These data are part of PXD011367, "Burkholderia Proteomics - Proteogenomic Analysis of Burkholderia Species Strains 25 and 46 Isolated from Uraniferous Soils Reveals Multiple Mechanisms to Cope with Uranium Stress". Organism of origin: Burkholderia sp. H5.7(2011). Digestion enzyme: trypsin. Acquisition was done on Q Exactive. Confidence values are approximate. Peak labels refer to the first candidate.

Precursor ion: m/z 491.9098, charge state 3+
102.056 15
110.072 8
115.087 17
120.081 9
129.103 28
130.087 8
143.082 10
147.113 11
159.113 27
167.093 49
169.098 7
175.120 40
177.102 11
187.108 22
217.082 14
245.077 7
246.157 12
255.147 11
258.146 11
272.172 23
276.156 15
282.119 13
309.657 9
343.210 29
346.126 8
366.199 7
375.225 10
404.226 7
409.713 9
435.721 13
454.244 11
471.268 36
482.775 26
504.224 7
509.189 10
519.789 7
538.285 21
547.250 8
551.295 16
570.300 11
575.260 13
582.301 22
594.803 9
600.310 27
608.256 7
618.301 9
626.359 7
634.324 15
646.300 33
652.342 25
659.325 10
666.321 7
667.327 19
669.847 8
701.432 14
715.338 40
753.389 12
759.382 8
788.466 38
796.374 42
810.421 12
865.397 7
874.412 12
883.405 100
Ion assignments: 175.12 y1 +R, 272.17 y2 +P, 343.21 y3 +A, 471.27 y4 +Q, 600.31 y5 +E, 715.34 y6 +D, 666.32 y11++, 143.08 b2 +AA, 575.26 b5 +M[Oxidation]RE, 646.30 b6 +A, 759.38 b7 +L, 874.41 b8 +D, 255.15 y2-NH3, 454.24 y4-NH3, 582.30 y5-H2O, 634.32 y11-CH4SO++, 115.09 a2, 618.30 a6, 504.22 int(AM[Oxidation]RE), 102.06 imm(E)
Proposed peptide: AAM[Oxidation]REALDEQAPR
Posterior probability: 99%
Other possibilities: none
Mods: oxidation on M3
Elemental formula: C59H100N20O22S
Intensity explained: 35%
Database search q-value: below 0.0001
Neutral mass: 1472.708 Da
Residues whose order the peaks leave open: M3-E5
Looks chimeric with: VSEEYVEK/2 at m/z 491.74, with 147.11 y1, 187.11 b2, 276.16 y2, 375.23 y3, 538.29 y4, 608.26 b5, 667.33 y5, 796.37 y6, 883.41 y7